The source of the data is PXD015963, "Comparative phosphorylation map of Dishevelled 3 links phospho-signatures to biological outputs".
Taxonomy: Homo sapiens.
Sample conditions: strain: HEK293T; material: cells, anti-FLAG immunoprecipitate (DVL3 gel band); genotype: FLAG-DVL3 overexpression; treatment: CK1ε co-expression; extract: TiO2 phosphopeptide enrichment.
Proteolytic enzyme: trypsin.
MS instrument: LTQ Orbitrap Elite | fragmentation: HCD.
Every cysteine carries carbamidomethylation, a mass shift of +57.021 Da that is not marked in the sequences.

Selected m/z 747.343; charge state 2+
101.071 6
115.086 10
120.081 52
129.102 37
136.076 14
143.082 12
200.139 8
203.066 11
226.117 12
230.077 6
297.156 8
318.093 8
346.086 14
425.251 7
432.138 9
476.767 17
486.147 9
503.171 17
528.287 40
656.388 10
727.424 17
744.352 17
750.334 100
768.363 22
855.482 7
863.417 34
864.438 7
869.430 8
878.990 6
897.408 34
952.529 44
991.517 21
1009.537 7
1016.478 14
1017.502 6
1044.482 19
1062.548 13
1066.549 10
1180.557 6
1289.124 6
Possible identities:
1. SDDNAKLPCFNGR 99%
Modifications: only the fixed ones
Explained intensity: 43%
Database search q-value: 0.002
From protein: Segment polarity protein dishevelled homolog DVL-3 (DVL3, Q92997)
Protein's organism: Homo sapiens
Precursor neutral mass: 1492.671 Da
Termini: one end was not made by the enzyme
Order not fixed by the main ion series: S1-D2, P8-R13
Peak labels: 750.33 y6+; 120.08 imm F; 863.42 y7+; 991.52 y8+; 744.35 b7+; 503.17 b5+; 1062.55 y9+; 203.07 b2+; 432.14 b4+; 486.15 b5-NH3+; 318.09 b3+; 200.14 int(AK); 230.08 int(DN)